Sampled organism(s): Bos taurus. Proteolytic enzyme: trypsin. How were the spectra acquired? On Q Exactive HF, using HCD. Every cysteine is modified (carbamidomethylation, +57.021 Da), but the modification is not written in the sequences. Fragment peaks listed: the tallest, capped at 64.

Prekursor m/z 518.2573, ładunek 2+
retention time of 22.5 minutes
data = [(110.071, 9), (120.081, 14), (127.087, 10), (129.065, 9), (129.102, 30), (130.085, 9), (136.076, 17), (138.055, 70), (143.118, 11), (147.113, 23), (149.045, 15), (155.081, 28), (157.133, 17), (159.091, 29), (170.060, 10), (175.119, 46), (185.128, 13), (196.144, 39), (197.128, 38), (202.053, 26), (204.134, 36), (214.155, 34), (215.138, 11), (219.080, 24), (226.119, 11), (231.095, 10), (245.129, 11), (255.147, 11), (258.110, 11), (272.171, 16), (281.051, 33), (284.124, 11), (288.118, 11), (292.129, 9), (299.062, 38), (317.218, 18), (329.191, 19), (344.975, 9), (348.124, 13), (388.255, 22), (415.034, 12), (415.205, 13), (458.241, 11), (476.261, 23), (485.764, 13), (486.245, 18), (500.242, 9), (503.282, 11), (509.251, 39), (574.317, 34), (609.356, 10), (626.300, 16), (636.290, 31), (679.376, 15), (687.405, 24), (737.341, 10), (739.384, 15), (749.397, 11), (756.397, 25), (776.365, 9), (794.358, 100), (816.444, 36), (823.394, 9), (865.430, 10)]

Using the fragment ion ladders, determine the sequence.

With a charge of 2+, the precursor at m/z 518.2573 amounts to 1034.500 Da as a neutral molecule.

y ions, from the C-terminus, starting at water plus a proton (19.018):
y1 175.119: +156.101 = R
y2 272.171: +97.052 = P
y3 329.191: +57.020 = G
y4 476.261: +147.070 = F
y5 636.290: +160.029 = C(+57.02)
y6 737.341: +101.051 = T
y7 794.358: +57.017 = G
From the end of the y ladder to the whole peptide (MH+): 241.15 = possibly L/I + Q

Partial sequence: <241.15>GTCFGPR.

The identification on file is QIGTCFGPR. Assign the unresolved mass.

QI weighs 241.143, for the gap of 241.15.
Whole peptide: calculated 1034.497 Da, measured 1034.500.

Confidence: 0.99
Explained peaks: 175.119 y1; 272.171 y2; 329.191 y3; 476.261 y4; 636.290 y5; 737.341 y6; 794.358 y7; 255.147 y2-NH3; 214.155 a2; 509.251 parent-H2O²⁺; 120.081 imm. F
Apparently also in the isolation window: AM(ox)EIADALGK [z=2] - 147.113 y1; 204.134 y2; 219.080 b2; 317.218 y3; 348.124 b3; 388.255 y4; 503.282 y5; 574.317 y6; 687.405 y7; 816.444 y8